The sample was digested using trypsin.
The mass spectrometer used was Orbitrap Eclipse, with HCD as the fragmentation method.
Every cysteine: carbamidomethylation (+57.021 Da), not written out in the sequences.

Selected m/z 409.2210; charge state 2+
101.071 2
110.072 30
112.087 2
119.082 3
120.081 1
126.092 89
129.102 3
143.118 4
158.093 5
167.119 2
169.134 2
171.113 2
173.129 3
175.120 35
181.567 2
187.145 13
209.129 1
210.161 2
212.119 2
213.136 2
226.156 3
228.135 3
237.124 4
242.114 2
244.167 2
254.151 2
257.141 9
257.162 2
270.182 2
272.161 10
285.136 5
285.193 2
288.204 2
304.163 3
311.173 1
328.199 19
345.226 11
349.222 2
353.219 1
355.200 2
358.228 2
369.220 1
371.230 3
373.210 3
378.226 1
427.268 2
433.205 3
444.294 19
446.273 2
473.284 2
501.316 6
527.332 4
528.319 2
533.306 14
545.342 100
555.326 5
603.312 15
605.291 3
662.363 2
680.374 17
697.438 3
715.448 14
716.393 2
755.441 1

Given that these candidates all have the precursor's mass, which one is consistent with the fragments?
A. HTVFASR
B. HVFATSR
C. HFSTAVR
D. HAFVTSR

Answer: C
Matches (b and y ions) = 2 for A, 2 for B, 6 for C and 2 for D.

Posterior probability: 99%
Fragment ions:
110.072: immonium H
112.087: immonium R-NH3
120.081: immonium F
158.093: y1-NH3
175.120: y1
254.151: int TAV-H2O
257.141: a2
257.162: y2-NH3
272.161: int TAV
285.136: b2
328.199: y3-NH3
345.226: y3
446.273: y4
533.306: y5
662.363: y6-H2O
680.374: y6